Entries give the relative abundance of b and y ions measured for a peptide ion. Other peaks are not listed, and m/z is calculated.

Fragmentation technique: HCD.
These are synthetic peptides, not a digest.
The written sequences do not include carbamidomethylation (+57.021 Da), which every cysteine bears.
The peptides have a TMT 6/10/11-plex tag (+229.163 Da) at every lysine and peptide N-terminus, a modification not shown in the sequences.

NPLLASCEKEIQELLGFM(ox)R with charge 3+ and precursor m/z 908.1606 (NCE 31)
344.213	100	b1
800.942	20	b10(2+)
857.484	20	b11(2+)
986.035	40	b13(2+)
1042.577	20	b14(2+)
1099.119	20	b15(2+)
1190.134	60	y18(2+)

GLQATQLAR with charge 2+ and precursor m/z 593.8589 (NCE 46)
175.119	100	y1
244.153	1	y4(2+)
246.156	16	y2
287.192	44	b1
359.240	10	y3
400.276	59	b2
487.299	9	y4
528.334	96	b3
588.346	9	y5
599.371	66	b4
659.383	13	y6
700.419	39	b5
787.442	9	y7
828.478	25	b6
900.526	6	y8
941.562	3	b7

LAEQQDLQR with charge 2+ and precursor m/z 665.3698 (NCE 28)
175.119	35	y1
303.178	4	y2
343.254	32	b1
414.291	14	b2
416.262	100	y3
531.289	4	y4
543.334	23	b3
659.347	4	y5
671.393	9	b4
787.406	14	y6
799.451	9	b5
914.478	71	b6
916.448	8	y7
987.485	23	y8
1027.562	11	b7
1155.621	12	b8

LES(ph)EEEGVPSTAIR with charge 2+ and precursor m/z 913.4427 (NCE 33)
175.119	61	y1
288.203	7	y2
343.254	57	b1
359.240	10	y3
460.288	7	y4
472.297	62	b2
547.320	5	y5
639.295	1	b3
644.373	100	y6
743.441	9	y7
768.338	4	b4
800.462	51	y8
897.380	12	b5
929.505	28	y9
1026.423	8	b6
1058.548	14	y10
1083.444	5	b7
1182.513	23	b8
1187.590	15	y11
1354.589	3	y12

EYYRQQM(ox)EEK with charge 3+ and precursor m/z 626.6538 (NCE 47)
359.213	85	b1
376.276	63	y1
391.202	2	y4(2+)
421.224	33	b4(2+)
455.231	4	y5(2+)
485.253	9	b5(2+)
505.318	44	y2
522.276	100	b2
549.282	6	b6(2+)
634.361	32	y3
685.339	44	b3
687.321	5	b8(2+)
781.396	2	y4
841.441	12	b4
969.499	4	b5

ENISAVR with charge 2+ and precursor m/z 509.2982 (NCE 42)
175.119	100	y1
274.187	5	y2
345.224	3	y3
359.213	18	b1
432.257	11	y4
473.256	47	b2
545.341	7	y5
586.340	28	b3
659.383	25	y6
673.372	47	b4
744.409	44	b5